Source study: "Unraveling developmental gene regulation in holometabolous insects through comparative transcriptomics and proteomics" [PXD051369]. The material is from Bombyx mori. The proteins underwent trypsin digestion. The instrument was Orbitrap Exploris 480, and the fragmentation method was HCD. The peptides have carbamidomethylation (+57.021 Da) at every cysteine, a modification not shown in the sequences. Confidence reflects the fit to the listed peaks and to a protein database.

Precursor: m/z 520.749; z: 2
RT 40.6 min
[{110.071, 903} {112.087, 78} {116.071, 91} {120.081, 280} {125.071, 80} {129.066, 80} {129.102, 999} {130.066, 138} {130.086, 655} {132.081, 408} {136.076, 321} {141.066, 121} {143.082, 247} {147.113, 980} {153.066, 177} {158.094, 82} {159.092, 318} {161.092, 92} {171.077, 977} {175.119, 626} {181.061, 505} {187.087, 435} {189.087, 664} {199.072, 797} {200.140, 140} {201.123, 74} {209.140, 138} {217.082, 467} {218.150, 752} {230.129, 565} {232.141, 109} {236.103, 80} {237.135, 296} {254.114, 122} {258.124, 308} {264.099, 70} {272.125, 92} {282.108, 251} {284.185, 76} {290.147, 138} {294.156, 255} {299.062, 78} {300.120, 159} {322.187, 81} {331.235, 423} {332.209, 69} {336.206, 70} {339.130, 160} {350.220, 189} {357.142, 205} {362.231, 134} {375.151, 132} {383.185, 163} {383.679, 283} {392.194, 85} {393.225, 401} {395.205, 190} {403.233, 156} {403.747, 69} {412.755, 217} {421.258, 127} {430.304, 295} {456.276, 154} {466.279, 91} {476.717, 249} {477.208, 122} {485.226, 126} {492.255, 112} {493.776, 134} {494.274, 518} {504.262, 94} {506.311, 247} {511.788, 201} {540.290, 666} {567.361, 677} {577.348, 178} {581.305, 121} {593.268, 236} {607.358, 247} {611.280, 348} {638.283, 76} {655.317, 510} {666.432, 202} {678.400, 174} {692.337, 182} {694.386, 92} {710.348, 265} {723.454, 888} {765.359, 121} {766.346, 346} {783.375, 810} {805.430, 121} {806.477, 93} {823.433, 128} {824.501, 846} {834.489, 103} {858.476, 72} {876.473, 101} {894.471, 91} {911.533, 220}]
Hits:
1) AWQDHLDR (firm, 99%)
Formula: C45H65N15O14; Calculated monoisotopic mass: 1039.4835 Da; Matched intensity: 24%; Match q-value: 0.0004; Source protein: Myofilin variant A (778476, A0A8R2C704); Residues: 129-136; Neutral mass: 1039.483 Da
Fragment assignments:
- imm(H), 110.07
- imm(R-NH3), 112.09
- y1-NH3, 158.09
- imm(W), 159.09
- y1, 175.12
- a2, 230.13
- b2, 258.12
- y2, 290.15
- y6-H2O++, 383.19
- y6-NH3++, 383.68
- y6++, 392.19
- y3, 403.23
- y7-NH3++, 476.72
- y7++, 485.23
- y4, 540.29
- y5-NH3, 638.28
- y5, 655.32
- y6-H2O, 765.36
- y6-NH3, 766.35
- y6, 783.38